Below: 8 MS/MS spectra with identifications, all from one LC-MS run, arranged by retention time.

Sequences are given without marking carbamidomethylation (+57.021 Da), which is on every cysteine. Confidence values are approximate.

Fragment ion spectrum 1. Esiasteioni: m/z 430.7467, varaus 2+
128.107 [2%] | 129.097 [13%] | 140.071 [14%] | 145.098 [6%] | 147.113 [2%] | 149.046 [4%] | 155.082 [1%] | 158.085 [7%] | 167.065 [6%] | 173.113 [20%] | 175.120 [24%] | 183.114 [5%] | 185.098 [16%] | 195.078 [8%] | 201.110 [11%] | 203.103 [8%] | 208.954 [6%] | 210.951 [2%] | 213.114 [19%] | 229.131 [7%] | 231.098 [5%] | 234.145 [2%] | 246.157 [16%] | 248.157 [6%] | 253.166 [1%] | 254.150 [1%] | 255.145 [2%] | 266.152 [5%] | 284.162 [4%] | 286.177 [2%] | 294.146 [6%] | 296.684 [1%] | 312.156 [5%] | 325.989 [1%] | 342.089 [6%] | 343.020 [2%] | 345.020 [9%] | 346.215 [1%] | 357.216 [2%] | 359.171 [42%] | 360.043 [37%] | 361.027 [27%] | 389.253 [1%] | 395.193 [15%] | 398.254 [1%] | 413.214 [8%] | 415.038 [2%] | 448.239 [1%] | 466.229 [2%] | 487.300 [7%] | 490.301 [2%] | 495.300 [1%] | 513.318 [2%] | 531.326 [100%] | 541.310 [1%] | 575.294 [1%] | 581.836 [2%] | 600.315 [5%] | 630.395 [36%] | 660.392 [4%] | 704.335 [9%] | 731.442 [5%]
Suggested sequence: ETVTALAR
Certainty: very high
Modifications: none
Elemental formula: C36H65N11O13
Calculated mass: 859.4763 Da
Measured neutral mass: 859.479 Da
Order not fixed by the main ion series: T4-L6
Annotated peaks: 531.326 y_5, 630.395 y_6, 175.120 y_1, 246.157 y_2, 203.103 a_2, 229.131 y_2-NH3, 312.156 b_3-H2O, 231.098 b_2, 731.442 y_7, 513.318 y_5-H2O, 357.216 y_7-H2O²⁺, 286.177 int. TAL

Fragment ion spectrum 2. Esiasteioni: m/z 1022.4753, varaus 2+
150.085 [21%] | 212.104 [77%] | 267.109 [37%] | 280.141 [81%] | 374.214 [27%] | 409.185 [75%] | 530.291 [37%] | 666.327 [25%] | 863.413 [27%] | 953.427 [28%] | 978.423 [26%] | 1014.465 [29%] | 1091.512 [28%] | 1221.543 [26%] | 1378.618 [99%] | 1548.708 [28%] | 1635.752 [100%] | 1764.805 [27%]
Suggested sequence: AAHESGISAEIDLTCDAQR
Certainty: high
Modifications: only the fixed ones
Elemental formula: C82H134N26O33S
Calculated mass: 2042.9327 Da
Measured neutral mass: 2042.936 Da
Order not fixed by the main ion series: A1-H3, G6-I7, S8-E10, L13-D16, A17-R19
Annotated peaks: 1635.752 y_15, 1378.618 y_12, 280.141 b_3, 409.185 b_4, 267.109 int. HE, 1091.512 y_9, 953.427 b_10, 1548.708 y_14, 374.214 y_3, 863.413 y_7, 1764.805 y_16, 978.423 y_8, 666.327 b_7

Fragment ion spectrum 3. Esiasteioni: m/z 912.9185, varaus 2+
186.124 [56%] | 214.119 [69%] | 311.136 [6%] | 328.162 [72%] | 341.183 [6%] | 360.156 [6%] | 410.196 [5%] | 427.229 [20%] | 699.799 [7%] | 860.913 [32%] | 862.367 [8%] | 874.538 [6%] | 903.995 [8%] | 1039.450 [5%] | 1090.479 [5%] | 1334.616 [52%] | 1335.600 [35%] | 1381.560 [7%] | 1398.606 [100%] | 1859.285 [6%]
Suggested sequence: NVNVPFDICNQEM(+15.99)TK
Certainty: high
Modifications: oxidation on M13
Elemental formula: C76H121N21O27S2
Calculated mass: 1823.8182 Da
Measured neutral mass: 1823.822 Da
Order not fixed by the main ion series: N1-V2, P5-D7, I8-K15
Annotated peaks: 1398.606 y_11, 328.162 b_3, 214.119 b_2, 186.124 a_2, 427.229 b_4, 862.367 y_7-CH4SO, 699.799 y_11²⁺, 1381.560 y_11-NH3, 311.136 b_3-NH3, 360.156 int. PFD, 1090.479 y_9-CH4SO, 1039.450 y_8, 410.196 b_4-NH3

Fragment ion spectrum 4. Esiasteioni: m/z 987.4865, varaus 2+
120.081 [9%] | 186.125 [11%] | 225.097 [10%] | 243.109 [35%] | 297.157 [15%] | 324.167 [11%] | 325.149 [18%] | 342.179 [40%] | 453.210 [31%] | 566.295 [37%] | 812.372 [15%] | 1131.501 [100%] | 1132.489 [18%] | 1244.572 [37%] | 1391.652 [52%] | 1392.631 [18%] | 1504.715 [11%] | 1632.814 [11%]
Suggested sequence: QNVQIFIGFDEGTYNTK
Certainty: high
Modifications: none
Elemental formula: C89H132N22O29
Calculated mass: 1972.9531 Da
Measured neutral mass: 1972.958 Da
Order not fixed by the main ion series: Q1-N2, G8-D10, E11-K17
Annotated peaks: 1131.501 y_10, 1391.652 y_12, 342.179 b_3, 1244.572 y_11, 566.295 b_5-NH3, 243.109 b_2, 453.210 b_4-NH3, 325.149 b_3-NH3, 812.372 y_7, 1632.814 y_14, 324.167 b_3-H2O, 1504.715 y_13, 225.097 b_2-H2O, 120.081 imm(F)

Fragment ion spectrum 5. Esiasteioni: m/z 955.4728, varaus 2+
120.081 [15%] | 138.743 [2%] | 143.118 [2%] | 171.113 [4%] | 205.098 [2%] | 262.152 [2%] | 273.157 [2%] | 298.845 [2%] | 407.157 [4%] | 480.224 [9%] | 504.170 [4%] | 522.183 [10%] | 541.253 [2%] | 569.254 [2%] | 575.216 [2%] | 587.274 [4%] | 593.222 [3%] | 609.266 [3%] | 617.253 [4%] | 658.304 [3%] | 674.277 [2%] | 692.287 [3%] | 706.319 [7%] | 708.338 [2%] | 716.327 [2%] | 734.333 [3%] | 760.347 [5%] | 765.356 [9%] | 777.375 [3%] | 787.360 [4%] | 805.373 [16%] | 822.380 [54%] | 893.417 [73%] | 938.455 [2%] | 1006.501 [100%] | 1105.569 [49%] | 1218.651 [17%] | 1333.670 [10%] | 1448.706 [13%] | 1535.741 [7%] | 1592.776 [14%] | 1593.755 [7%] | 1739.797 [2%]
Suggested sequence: VAFGSDDLVIAGGVESMSR
Certainty: very high
Modifications: none
Elemental formula: C81H132N22O29S
Calculated mass: 1908.9251 Da
Measured neutral mass: 1908.931 Da
Order not fixed by the main ion series: V1-A2, S16-M17, S18-R19
Annotated peaks: 1006.501 y_10, 893.417 y_9, 822.380 y_8, 1105.569 y_11, 1218.651 y_12, 805.373 b_8, 120.081 imm(F), 1592.776 y_16, 1448.706 y_14, 1333.670 y_13, 480.224 y_4, 765.356 y_7, 1535.741 y_15, 171.113 b_2, 407.157 int. FGSD, 787.360 b_8-H2O, 777.375 a_8, 609.266 y_5, 692.287 b_7, 205.098 int. FG, 674.277 b_7-H2O, 708.338 y_6, 262.152 y_2, 143.118 a_2

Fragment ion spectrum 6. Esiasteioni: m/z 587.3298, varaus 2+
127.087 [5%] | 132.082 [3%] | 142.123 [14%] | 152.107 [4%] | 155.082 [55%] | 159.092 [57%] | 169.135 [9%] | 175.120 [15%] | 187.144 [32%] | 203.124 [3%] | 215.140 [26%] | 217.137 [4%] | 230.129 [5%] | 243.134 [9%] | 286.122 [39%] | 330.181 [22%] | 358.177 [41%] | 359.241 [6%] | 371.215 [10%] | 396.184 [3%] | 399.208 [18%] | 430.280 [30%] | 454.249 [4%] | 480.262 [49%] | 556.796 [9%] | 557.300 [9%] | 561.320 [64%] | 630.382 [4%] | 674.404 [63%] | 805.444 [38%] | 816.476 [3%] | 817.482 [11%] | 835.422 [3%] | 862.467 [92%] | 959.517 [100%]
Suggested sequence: ITPGMLMAALR
Certainty: very high
Modifications: none
Elemental formula: C51H92N14O13S2
Calculated mass: 1172.6410 Da
Measured neutral mass: 1172.645 Da
Order not fixed by the main ion series: I1-T2, A9-L10
Annotated peaks: 959.517 y_9, 862.467 y_8, 561.320 y_5, 674.404 y_6, 155.082 int. PG, 480.262 y_9²⁺, 286.122 int. PGM, 805.444 y_7, 187.144 a_2, 430.280 y_4, 215.140 b_2, 399.208 int. PGML, 175.120 y_1, 359.241 y_3, 127.087 int. PG-CO

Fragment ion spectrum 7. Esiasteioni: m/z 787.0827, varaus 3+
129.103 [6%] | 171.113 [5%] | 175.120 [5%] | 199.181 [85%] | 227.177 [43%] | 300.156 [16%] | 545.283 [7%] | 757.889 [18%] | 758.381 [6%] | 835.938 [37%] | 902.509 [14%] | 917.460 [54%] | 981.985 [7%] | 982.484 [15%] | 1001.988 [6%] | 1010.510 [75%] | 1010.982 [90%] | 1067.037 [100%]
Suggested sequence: LILGEYGVEAELIEERPWSR
Certainty: high
Modifications: none
Elemental formula: C107H167N27O33
Calculated mass: 2358.2220 Da
Measured neutral mass: 2358.226 Da
Order not fixed by the main ion series: G7-V8, E9-R16, P17-S19
Annotated peaks: 1067.037 y_18²⁺, 199.181 a_2, 1010.510 y_17²⁺, 917.460 y_15²⁺, 227.177 b_2, 835.938 y_14²⁺, 757.889 y_12²⁺, 300.156 int. LGE, 982.484 y_16²⁺ M+1, 981.985 y_16²⁺, 545.283 y_4, 1001.988 y_17-NH3²⁺, 171.113 int. LG, 175.120 y_1

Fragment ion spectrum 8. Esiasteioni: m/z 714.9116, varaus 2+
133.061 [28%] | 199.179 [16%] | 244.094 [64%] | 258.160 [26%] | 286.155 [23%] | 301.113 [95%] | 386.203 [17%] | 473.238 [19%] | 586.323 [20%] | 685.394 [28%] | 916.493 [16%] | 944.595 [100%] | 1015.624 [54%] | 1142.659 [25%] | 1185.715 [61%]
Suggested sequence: DQGLAPLFDLVLK
Certainty: high
Modifications: none
Elemental formula: C67H109N15O19
Calculated mass: 1427.8024 Da
Measured neutral mass: 1427.809 Da
Order not fixed by the main ion series: D1-Q2, P6-K13
Annotated peaks: 944.595 y_8, 301.113 b_3, 244.094 b_2, 1185.715 y_11, 1015.624 y_9, 685.394 int. PLFDLV, 586.323 int. PLFDL, 473.238 int. PLFD

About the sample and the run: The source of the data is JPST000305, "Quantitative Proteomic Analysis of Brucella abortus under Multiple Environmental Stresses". The analysed material came from Brucella abortus. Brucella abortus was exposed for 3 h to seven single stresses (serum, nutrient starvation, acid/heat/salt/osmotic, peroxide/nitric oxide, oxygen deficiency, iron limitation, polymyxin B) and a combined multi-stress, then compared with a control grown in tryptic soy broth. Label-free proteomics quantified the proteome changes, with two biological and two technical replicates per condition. Recorded for this sample: strain: 104-M; material: cells. The digestion used trypsin. Spectra from Q Exactive.